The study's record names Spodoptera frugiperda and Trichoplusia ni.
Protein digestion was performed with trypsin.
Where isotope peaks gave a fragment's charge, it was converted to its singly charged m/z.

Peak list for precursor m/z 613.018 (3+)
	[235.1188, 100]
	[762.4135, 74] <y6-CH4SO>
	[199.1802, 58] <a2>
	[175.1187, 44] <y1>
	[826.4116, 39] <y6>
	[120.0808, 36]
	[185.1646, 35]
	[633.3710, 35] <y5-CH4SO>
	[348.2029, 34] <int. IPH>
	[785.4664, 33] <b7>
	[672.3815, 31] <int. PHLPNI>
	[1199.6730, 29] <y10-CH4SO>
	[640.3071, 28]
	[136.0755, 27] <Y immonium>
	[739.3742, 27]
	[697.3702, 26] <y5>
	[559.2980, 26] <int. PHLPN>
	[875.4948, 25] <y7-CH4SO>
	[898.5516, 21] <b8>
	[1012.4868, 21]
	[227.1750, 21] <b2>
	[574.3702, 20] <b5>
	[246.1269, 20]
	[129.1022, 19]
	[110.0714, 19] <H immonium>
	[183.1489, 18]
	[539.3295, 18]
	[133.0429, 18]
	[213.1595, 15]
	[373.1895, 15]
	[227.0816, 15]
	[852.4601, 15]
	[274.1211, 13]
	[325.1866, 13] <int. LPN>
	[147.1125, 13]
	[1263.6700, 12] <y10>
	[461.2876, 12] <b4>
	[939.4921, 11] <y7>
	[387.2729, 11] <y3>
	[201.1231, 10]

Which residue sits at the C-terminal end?
R, arginine.

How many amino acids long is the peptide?
Residue count: 15.

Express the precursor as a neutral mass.
Mass (neutral) 1836.032 Da, computed as (m/z − 1.00728) × 3.

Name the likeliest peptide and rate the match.
LIPHLPNIIEYM(ox)LVR, almost certain